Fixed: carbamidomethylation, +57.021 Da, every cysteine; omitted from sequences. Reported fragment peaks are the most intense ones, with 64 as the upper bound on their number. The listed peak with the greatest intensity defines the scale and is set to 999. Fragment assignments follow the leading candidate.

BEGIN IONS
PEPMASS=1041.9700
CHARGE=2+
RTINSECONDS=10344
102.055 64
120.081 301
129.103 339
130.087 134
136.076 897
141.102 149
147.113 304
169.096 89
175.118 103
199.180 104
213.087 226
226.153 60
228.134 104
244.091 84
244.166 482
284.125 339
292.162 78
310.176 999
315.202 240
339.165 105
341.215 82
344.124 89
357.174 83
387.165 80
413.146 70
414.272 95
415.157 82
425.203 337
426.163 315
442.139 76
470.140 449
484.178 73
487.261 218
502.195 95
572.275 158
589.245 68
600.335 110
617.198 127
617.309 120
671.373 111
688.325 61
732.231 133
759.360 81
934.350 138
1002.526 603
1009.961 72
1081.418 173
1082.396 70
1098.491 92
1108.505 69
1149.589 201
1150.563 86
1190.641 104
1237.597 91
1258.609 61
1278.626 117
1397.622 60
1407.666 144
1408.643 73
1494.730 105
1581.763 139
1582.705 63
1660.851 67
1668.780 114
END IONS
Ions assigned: 147.11 = y1, 244.17 = y2, 315.20 = y3, 414.27 = y4, 671.37 = y7, 1002.53 = y10, 1149.59 = y11, 1278.63 = y12, 1407.67 = y13, 1494.73 = y14, 1581.76 = y15, 1668.78 = y16, 169.10 = b2, 284.13 = b3, 415.16 = b4, 502.20 = b5, 934.35 = b9, 1081.42 = b10, 129.10 = y1-H2O, 130.09 = y1-NH3, 226.15 = y2-H2O, 484.18 = b5-H2O, 141.10 = a2, 102.06 = imm. E, 120.08 = imm. F
Rank 1: APDMSSSEEFPSFGAQ(deam)VAPK
ID confidence: confident, 98%
Modified residues: deamidation on Q16
Calculated monoisotopic mass: 2081.9252 Da
Precursor mass error: +0.1 ppm
Taxon: Homo sapiens
Residues whose order the peaks leave open: A1-P2, P11-F13, G14-Q16

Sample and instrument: The sample derives from Homo sapiens. Conditions of this sample: material: cells; extract: HLA class I bound peptides (immunoprecipitation); fraction: SCX fraction 1. Frag. method: HCD.